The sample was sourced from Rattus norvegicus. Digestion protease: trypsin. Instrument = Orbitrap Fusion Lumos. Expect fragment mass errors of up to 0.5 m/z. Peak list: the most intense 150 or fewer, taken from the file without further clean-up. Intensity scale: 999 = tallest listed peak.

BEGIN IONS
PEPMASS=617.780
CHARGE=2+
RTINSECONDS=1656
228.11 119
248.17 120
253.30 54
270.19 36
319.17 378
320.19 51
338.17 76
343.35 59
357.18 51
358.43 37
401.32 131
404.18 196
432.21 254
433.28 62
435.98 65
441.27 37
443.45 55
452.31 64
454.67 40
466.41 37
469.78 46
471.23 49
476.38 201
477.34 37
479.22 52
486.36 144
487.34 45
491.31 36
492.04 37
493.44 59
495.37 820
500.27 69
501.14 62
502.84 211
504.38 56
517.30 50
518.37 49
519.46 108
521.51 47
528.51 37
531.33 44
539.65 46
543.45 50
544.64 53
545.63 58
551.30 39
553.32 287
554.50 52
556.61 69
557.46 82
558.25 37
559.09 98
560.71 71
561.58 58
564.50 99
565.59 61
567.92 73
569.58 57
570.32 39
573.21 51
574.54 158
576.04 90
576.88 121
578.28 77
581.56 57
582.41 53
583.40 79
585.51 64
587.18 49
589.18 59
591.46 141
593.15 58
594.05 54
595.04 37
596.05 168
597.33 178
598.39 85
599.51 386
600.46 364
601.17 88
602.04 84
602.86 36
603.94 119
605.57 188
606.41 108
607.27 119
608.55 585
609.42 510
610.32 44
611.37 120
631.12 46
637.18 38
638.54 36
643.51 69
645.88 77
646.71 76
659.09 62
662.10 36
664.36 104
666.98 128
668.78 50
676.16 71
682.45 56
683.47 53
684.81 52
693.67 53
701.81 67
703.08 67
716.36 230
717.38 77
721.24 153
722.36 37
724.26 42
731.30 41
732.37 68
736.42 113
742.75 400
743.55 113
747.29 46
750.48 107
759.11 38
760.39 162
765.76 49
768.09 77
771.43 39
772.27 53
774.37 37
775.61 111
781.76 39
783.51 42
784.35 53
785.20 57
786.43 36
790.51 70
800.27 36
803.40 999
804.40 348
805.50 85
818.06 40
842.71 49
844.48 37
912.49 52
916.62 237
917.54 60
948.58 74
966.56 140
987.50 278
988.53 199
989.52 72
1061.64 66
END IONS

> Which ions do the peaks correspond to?
338.17: y2 +YR
452.31: y3 +N
553.32: y4 +T
716.36: y5 +Y
803.40: y6 +S
916.62: y7 +I
987.50: y8 +A
574.54: y9^2 +C[Carbamidomethyl]
248.17: b2 +SC[Carbamidomethyl]
319.17: b3 +A
432.21: b4 +I
664.36: b6-H2O
404.18: a4
608.55: prec-H2O^2
433.28: b4 M+1
554.50: y4 M+1
717.38: y5 M+1
804.40: y6 M+1
917.54: y7 M+1
988.53: y8 M+1

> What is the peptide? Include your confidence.
SC[Carbamidomethyl]AISYTNYR, probability 99%

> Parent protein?
Lanosterol synthase (Lss, P48450), residues 700 to 709.

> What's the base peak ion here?
The ion observed at m/z 803.40 is y6. It represents the last 6 residues (SYTNYR), charge 1+.

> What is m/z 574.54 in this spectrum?
m/z 574.54 is y9^2: the last 9 residues (CAISYTNYR), charge 2+.

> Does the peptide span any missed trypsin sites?
No missed sites.